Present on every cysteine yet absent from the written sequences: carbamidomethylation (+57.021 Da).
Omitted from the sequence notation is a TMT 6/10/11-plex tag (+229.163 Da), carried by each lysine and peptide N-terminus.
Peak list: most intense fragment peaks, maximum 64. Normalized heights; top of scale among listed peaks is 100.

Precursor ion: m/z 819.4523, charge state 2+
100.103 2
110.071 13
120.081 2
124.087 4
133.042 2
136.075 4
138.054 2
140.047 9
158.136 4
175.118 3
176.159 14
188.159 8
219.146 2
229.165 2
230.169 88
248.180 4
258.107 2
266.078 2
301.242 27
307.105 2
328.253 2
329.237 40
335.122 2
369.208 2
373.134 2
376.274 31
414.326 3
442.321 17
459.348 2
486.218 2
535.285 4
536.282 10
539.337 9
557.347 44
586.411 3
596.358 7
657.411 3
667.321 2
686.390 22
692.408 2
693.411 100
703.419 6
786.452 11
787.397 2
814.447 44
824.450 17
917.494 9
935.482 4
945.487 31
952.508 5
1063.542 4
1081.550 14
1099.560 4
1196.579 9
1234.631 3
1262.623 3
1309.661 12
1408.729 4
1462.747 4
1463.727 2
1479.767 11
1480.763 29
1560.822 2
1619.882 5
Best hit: VLDEQMPGYK 99%
PTMs: only the fixed ones
Calculated mass: 1636.8900 Da
Error: +0.0 ppm
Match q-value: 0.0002
Species: Nematostella vectensis
Neutral mass: 1636.890 Da
Peak assignments: 136.08 is Y immonium | 230.17 is cleaved tag | 258.11 is internal EQ | 301.24 is a1 | 329.24 is b1 | 373.13 is internal DEQ | 376.27 is y1 | 414.33 is a2 | 442.32 is b2 | 486.22 is internal LDEQ | 539.34 is y2 | 557.35 is b3 | 596.36 is y3 | 686.39 is b4 | 693.41 is y4 | 786.45 is a5 | 814.45 is b5 | 824.45 is y5 | 917.49 is a6 | 935.48 is y6-NH3 | 945.49 is b6 | 952.51 is y6 | 1063.54 is y7-H2O | 1081.55 is y7 | 1099.56 is b8 | 1196.58 is y8 | 1234.63 is a9 | 1262.62 is b9 | 1309.66 is y9

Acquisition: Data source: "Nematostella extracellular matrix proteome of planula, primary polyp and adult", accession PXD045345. organism=Nematostella vectensis. Recorded for this sample: material: decellularized mesoglea (extracellular matrix). The protease used was trypsin. Which instrument? Q Exactive.